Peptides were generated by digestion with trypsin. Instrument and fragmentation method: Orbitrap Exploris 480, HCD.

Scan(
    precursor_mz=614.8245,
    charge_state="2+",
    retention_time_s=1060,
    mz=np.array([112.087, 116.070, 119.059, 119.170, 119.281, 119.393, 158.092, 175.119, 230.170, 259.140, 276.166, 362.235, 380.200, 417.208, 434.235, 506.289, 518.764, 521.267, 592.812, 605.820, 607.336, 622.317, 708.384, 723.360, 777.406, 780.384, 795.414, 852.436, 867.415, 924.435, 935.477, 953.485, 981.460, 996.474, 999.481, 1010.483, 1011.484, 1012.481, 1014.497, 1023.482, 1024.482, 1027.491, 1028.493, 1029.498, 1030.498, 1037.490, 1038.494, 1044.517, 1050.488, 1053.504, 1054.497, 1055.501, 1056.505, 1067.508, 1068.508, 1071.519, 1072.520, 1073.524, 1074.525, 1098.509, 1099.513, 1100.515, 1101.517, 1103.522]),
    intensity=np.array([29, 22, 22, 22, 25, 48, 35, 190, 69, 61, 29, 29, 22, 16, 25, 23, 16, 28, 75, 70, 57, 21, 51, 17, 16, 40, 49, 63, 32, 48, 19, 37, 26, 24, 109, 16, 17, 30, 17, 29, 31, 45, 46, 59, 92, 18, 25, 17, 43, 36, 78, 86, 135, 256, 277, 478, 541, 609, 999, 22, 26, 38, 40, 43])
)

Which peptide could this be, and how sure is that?
[TMTpro]-GSGTTSGTTR, probability 0.99

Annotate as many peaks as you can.
112.087 imm(R-NH3), 158.092 y1-NH3, 175.119 y1, 259.140 y2-NH3, 276.166 y2, 362.235 b1, 417.208 y4-NH3, 434.235 y4, 506.289 b3, 521.267 y5, 605.820 parent-H2O^2, 607.336 b4, 622.317 y6, 708.384 b5, 723.360 y7, 777.406 b6-H2O, 780.384 y8, 795.414 b6, 852.436 b7, 867.415 y9, 935.477 b8-H2O, 953.485 b8